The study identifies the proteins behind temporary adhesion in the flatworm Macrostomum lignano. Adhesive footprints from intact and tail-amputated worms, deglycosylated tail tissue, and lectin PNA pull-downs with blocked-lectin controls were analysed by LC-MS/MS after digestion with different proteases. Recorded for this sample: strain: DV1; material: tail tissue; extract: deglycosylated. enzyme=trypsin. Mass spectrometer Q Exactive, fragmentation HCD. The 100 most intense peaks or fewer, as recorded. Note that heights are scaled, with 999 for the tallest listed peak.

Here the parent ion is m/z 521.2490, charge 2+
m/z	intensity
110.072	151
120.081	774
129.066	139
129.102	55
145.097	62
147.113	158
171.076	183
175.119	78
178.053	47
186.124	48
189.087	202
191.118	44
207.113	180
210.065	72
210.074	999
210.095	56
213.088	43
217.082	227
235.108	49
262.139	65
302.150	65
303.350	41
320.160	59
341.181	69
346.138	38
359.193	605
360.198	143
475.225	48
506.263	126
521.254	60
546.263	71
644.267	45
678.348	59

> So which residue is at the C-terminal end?
It is lysine (K).

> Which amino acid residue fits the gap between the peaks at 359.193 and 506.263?
The difference is 147.070, which corresponds to phenylalanine (F), residue mass 147.068.

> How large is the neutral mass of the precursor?
Using (m/z − 1.00728) × 2, the mass is 1040.483 Da.

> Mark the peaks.
147.113 y1, 262.139 y2, 359.193 y3, 506.263 y4, 678.348 y6, 217.082 b2, 129.102 y1-H2O, 341.181 y3-H2O, 346.138 b3-H2O, 189.087 a2, 213.088 int PD, 302.150 int FTA-H2O, 320.160 int FTA, 120.081 F immonium, 360.198 y3 13C

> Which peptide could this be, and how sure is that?
* TDFTAFPDK (confidence 99%)

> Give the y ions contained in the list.
y1, y2, y3, y4 and y6.

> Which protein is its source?
Uncharacterized protein (BOX15_Mlig007013g1, A0A267GFN8), residues 326 to 334 (shared; other genes: 2).